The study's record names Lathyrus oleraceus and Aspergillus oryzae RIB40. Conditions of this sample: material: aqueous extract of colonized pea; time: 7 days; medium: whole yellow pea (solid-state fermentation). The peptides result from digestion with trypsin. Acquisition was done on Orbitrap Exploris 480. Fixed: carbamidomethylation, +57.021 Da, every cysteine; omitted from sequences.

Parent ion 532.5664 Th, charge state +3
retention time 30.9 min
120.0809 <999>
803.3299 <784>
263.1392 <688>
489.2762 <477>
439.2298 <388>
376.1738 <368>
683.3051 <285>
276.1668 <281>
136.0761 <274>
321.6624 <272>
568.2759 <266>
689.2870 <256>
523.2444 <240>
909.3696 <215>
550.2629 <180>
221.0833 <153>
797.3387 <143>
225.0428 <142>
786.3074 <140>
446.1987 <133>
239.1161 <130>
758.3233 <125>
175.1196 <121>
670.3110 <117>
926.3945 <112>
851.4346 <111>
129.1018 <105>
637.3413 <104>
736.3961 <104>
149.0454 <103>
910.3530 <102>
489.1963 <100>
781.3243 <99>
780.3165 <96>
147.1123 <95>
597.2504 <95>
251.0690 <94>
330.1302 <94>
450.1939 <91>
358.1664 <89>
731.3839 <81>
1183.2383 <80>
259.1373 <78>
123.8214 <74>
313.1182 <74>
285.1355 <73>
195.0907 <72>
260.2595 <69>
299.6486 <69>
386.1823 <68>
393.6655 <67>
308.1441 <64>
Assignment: THHFFENDEYTR
Confidence: 99%
PTMs: none
Calculated monoisotopic mass: 1594.6801 Da
Share of listed intensity explained: 46%
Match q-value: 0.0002
Protein: Probable Xaa-Pro aminopeptidase P (ampp, Q2U7S5)
Residues: 631-642
Measured neutral mass: 1594.677 Da
Labelled peaks: {"imm F": 120.0809, "imm Y": 136.0761, "y1": 175.1196, "b2": 239.1161, "y2-NH3": 259.1373, "y2": 276.1668, "int HF": 285.1355, "b3-H2O": 358.1664, "b3": 376.1738, "y3": 439.2298, "b4": 523.2444, "y4-H2O": 550.2629, "y4": 568.2759, "b5": 670.3110, "y5": 683.3051, "y6-NH3": 780.3165, "y6": 797.3387, "y7-NH3": 909.3696, "y7": 926.3945}